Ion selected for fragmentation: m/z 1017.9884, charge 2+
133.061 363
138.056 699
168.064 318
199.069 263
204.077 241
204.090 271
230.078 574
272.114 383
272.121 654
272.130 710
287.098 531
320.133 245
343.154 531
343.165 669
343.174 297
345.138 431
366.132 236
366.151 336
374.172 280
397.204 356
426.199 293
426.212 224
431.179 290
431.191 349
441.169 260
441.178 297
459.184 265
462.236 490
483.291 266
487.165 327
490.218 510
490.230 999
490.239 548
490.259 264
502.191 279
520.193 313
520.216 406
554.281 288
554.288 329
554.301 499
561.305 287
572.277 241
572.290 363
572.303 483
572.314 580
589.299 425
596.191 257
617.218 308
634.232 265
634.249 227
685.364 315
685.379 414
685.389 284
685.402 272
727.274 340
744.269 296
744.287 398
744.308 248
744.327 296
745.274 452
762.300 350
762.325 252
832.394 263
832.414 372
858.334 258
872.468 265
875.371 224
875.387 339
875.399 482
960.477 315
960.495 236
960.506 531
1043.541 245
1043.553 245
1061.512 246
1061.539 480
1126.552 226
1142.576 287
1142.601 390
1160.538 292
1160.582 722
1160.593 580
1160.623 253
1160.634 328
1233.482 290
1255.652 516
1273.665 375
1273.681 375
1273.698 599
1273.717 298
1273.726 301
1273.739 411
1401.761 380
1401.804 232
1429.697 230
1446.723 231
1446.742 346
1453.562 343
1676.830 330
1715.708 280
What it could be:
- GDVAFVKDQTVIQNTDGNN (99%)
Modifications: none; Elemental formula: C85H135N25O33; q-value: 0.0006; Measured neutral mass: 2033.962 Da; Order not fixed by the main ion series: G1-V3, K7-D8, T15-N18
Annotated peaks:
133.06 y1
230.08 y2-NH3
272.12 b3
287.10 y3-NH3
343.17 b4
345.14 internal-DQT
459.18 internal-QNTD
462.24 a5
490.23 b5
502.19 y5-H2O
520.19 y5
561.31 a6
572.29 b11-NH3++
589.30 b6
617.22 y6-NH3
634.25 y6
744.29 y7-H2O
745.27 y7-NH3
762.30 y7
832.41 b8
875.39 y8
960.48 b9
1061.54 b10
1142.58 b11-H2O
1160.59 b11
1255.65 b12-H2O
1273.68 b12
1401.76 b13

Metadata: The origin of the sample is Homo sapiens. Sample details: run type: fraction series; strain: IHW09090; material: HLA-homozygous B lymphoblastoid cells; medium: RPMI with 15% fetal bovine serum and sodium pyruvate; extract: HLA-DQ-bound peptides (SPVL3 antibody affinity eluate); fraction: RP-HPLC fraction 19. Proteolytic digestion was not part of the sample preparation. For these measurements the instrument was TripleTOF 5600.